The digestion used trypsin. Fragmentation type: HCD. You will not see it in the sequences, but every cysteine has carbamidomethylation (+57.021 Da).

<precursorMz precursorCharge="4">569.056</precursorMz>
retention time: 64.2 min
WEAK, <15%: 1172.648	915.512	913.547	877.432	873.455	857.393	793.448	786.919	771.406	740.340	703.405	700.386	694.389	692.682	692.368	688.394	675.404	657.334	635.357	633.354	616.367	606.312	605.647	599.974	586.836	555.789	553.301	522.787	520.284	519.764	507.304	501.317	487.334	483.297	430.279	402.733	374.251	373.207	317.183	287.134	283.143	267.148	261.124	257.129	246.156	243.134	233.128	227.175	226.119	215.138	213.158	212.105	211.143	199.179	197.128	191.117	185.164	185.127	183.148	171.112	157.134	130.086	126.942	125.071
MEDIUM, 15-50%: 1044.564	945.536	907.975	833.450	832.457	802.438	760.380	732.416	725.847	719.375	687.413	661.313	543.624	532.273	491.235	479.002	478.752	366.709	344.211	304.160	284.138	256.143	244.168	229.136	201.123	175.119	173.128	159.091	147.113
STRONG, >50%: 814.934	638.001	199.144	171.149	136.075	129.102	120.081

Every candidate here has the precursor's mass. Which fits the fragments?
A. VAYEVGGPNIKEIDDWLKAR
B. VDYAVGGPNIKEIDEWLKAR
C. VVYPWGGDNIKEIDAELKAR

Answer: C
Series b and y, matched ions: 6 for A, 5 for B and 18 for C.

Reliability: 99%
Annotation:
ion	m/z
Imm-Y	136.075
Imm-W	159.091
a2	171.149
y1	175.119
b2	199.144
y4++	244.168
y2	246.156
y6++	344.211
y3	374.251
y17++++	478.752
y17++++ iso1	479.002
y4	487.334
y9++	522.787
y15+++	543.624
y10++	586.836
y16+++	605.647
b11-H2O++	606.312
y17+++	638.001
y6	687.413
y7	802.438
y15++	814.934
y16++	907.975
y9	1044.564
y10	1172.648